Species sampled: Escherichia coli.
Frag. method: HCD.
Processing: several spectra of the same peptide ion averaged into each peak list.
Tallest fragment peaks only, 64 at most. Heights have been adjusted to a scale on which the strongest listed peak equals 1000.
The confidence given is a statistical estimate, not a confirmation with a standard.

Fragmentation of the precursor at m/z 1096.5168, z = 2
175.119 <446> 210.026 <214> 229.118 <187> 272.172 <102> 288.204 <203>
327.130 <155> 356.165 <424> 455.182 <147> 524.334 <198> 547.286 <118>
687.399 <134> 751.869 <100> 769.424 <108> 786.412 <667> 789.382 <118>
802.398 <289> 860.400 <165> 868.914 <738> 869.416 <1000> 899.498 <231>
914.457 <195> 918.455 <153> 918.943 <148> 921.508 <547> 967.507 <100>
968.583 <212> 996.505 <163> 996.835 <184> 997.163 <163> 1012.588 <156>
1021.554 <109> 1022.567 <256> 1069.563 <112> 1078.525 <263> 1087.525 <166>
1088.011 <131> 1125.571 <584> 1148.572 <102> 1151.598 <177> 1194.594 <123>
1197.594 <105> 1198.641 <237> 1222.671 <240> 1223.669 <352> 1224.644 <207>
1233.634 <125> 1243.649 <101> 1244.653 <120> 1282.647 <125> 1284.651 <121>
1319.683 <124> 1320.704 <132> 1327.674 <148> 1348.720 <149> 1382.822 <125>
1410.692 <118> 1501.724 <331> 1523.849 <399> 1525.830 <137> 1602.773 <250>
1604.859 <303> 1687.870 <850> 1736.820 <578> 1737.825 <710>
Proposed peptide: C(pyrocam)VIVPN(deam)DQMETPHYHVLR (prob. 0.99)
Theoretical neutral mass: 2191.0190 Da | Cleavages seen: 11 of 17 | Organism: Escherichia coli
Identified fragments: 175.12: y1+, 288.20: y2+, 356.17: b3+, 524.33: y4+, 687.40: y5+, 860.40: y14-H2O++, 869.42: y14++, 918.94: y15++, 921.51: y7+, 1022.57: y8+, 1087.53: precursor-H2O++, 1088.01: precursor-NH3++, 1151.60: y9+, 1282.65: y10+, 1410.69: y11+, 1737.83: y14+